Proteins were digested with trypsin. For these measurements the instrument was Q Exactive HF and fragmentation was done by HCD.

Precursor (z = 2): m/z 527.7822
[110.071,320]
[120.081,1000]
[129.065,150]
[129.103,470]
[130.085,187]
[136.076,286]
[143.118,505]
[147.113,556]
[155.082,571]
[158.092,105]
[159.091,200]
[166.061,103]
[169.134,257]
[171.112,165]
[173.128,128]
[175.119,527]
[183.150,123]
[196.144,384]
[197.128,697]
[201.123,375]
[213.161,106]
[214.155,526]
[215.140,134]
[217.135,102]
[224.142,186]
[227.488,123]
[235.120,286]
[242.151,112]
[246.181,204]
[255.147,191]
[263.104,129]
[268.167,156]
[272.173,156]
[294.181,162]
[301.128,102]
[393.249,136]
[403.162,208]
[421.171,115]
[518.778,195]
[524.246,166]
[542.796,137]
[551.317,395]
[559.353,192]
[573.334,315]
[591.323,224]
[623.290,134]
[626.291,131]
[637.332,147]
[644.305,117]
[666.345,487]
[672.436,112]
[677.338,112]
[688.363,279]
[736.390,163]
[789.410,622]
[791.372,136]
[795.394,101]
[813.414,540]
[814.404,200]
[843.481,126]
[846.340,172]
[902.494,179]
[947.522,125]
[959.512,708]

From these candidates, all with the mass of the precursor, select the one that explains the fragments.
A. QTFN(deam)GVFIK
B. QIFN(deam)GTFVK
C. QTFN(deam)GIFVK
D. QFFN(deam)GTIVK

Selected: B, QIFN(deam)GTFVK.

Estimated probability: 99%
Interpreted peaks: 120.081 [imm(F)], 129.103 [y1-18], 130.085 [y1-17], 147.113 [y1], 214.155 [a2], 224.142 [b2-18], 242.151 [b2], 246.181 [y2], 393.249 [y3], 421.171 [int(FN(deam)GT)], 518.778 [parent-18^2], 551.317 [y5], 644.305 [b6-18], 666.345 [y6], 791.372 [b7-18], 795.394 [y7-18], 813.414 [y7]